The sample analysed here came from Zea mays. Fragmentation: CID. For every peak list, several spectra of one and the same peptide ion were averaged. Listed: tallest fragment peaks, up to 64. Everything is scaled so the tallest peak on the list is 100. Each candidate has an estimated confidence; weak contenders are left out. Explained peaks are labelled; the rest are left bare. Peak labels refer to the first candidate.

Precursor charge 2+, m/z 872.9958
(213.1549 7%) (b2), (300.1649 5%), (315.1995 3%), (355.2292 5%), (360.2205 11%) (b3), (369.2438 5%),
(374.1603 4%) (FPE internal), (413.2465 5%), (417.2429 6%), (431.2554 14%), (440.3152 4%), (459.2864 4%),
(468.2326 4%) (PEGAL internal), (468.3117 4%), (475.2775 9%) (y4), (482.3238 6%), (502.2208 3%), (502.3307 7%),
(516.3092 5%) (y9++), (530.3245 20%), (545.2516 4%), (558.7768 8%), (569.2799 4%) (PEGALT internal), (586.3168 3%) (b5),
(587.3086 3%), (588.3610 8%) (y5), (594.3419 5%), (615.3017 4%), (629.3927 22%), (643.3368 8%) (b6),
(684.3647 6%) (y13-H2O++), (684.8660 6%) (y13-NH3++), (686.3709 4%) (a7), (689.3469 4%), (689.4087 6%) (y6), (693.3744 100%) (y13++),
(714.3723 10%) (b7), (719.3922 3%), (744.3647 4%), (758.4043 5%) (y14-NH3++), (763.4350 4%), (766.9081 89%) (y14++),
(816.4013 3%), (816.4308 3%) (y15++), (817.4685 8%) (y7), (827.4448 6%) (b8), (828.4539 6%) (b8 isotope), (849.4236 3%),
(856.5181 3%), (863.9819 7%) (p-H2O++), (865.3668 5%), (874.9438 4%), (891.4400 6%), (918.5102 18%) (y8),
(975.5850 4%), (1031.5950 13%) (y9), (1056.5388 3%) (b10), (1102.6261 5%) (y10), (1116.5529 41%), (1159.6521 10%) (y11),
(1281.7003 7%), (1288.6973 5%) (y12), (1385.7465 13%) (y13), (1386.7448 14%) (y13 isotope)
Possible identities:
1) LVFPEGALTQTLSQLK (0.99)
Chemical formula: C80H133N19O24
Theoretical neutral mass: 1743.9771 Da
Matched intensity: 64%